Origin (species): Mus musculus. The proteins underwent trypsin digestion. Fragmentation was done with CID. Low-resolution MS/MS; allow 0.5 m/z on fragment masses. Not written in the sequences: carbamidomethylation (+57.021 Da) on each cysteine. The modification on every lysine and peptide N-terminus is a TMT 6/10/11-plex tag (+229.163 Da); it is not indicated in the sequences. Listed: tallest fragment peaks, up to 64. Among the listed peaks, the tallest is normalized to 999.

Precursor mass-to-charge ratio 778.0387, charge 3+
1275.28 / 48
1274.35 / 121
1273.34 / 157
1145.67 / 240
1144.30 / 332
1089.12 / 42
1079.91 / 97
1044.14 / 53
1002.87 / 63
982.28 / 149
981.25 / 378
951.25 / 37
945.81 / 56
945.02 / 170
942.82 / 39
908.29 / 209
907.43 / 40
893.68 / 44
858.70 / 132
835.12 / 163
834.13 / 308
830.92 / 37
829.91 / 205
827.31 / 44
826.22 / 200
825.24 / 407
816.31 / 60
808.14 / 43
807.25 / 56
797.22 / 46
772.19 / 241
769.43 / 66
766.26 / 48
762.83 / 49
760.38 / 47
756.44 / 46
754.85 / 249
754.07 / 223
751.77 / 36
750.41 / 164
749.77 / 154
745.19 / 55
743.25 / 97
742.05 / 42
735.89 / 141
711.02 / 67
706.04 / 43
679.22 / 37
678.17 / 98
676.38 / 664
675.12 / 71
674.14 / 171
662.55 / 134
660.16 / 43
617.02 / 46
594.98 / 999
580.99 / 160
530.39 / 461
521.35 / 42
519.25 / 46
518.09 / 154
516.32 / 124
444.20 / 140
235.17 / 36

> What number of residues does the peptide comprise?
The peptide is 18 residues long.

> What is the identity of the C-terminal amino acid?
R, that is, arginine.

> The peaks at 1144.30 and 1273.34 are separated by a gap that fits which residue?
Peak-to-peak difference 129.04; matches glutamate (E), residue mass 129.04.

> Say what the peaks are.
518.09 y5, 617.02 y6 +V, 674.14 y7 +G, 834.13 y8 +C, 981.25 y9 +F, 1144.30 y10 +Y, 1273.34 y11 +E, 754.07 y13++ +PH, 945.02 y16++ +FSF, 444.20 b2 +VD, 678.17 b4 +FS, 825.24 b5 +F, 530.39 b7++ +PH, 594.98 b8++ +E, 676.38 b9++ +Y, 749.77 b10++ +F, 829.91 b11++ +C, 858.70 b12++ +G, 908.29 b13++ +V, 951.25 b14++ +S, 1079.91 b17++ +NAA, 745.19 y13-H2O++, 660.16 b4-H2O, 807.25 b5-H2O, 797.22 a5, 772.19 precursor-H2O+++, 519.25 y5 M+1, 675.12 y7 M+1, 679.22 b4 M+1, 826.22 b5 M+1, 835.12 y8 M+1, 982.28 y9 M+1, 1274.35 y11 M+1

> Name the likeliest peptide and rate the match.
VDFSFPHEYFCGVSNAAR
Probability correct: 99%

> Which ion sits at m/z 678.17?
That's b4 at m/z 678.17, in other words the first 4 residues (VDFS), charge 1+.

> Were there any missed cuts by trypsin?
Zero.

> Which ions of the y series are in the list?
y5, y6, y7, y8, y9, y10, y11, y13 and y16.